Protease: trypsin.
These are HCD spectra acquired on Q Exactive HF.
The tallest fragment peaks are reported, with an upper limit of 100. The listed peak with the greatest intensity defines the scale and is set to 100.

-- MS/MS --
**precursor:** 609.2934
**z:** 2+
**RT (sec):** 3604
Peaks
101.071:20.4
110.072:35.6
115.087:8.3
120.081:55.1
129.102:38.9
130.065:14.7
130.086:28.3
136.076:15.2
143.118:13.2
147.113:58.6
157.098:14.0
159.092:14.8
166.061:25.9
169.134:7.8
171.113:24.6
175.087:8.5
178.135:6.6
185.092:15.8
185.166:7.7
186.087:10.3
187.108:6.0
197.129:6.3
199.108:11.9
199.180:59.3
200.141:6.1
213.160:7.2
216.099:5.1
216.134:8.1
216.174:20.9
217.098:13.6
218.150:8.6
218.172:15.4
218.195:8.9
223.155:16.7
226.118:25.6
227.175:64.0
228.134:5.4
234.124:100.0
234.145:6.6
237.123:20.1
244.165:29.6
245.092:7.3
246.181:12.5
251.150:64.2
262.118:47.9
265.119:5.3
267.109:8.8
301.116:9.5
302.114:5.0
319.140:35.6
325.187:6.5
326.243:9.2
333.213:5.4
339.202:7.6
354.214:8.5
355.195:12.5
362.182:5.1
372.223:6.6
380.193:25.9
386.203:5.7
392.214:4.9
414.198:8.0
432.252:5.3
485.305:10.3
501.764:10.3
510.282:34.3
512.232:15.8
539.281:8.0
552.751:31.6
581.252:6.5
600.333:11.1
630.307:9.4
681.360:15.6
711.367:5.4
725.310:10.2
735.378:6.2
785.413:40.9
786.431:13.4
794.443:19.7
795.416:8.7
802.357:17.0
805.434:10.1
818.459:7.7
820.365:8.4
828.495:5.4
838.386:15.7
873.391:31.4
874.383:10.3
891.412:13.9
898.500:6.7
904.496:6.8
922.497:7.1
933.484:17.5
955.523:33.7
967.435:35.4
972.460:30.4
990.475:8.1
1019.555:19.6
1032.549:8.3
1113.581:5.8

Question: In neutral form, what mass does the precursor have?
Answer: It comes to 1216.572 Da, via (m/z − 1.00728) × 2.

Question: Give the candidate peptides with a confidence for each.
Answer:
1. LHEICCSWVK (prob. 0.99)

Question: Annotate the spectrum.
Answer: y1 (147.113), y2 (246.181), y6 (725.310), y7 (838.386), y8 (967.435), y9(2+) (552.751), b2 (251.150), b3 (380.193), y1-18 (129.102), y1-17 (130.086), b3-18 (362.182), a2 (223.155), Imm-H (110.072), Imm-W (159.092)

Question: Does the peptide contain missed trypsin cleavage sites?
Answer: Zero.